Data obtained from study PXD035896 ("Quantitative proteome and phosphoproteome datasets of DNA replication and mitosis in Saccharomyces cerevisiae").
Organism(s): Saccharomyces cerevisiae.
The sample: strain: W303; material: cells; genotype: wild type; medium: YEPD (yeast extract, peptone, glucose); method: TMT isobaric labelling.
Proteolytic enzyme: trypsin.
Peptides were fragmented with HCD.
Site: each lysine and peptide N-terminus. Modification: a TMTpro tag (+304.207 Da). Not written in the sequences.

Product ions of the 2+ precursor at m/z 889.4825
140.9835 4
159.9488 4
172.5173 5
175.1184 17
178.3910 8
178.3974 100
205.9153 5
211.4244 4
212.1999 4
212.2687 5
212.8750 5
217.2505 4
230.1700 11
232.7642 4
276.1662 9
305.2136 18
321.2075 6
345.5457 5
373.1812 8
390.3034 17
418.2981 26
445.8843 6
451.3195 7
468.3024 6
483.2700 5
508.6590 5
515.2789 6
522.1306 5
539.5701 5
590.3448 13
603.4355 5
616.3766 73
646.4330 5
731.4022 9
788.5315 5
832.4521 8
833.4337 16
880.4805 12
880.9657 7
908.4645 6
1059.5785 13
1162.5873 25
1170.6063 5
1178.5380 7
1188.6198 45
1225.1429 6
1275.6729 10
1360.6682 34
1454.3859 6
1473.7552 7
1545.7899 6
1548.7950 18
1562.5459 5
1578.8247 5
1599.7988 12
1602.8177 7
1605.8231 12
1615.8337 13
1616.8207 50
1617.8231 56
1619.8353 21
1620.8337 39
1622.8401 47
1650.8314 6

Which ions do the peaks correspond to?
175.1184 → y1 +R
276.1662 → y2 +T
616.3766 → y5 +IIN
731.4022 → y6 +D
832.4521 → y7 +T
1059.5785 → y9 +NL
1188.6198 → y10 +E
1360.6682 → y12 +GD
418.2981 → b1 +I
590.3448 → b3 +GD
833.4337 → b5 +EN
1162.5873 → b8 +LTD
1275.6729 → b9 +I
373.1812 → y3-NH3
1170.6063 → y10-H2O
390.3034 → a1
880.4805 → p-H2O²⁺
880.9657 → p-NH3²⁺
305.2136 → tag ion

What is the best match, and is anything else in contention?
IGDENLTDIINTR
Assignment confidence: 99%
Lower-ranked matches: -

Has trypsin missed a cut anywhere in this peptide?
None were missed.

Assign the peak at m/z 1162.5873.
Ion b8 is the peak at m/z 1162.5873: the first 8 residues (IGDENLTD), charge 1+.

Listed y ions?
y1, y2, y5, y6, y7, y9, y10 and y12.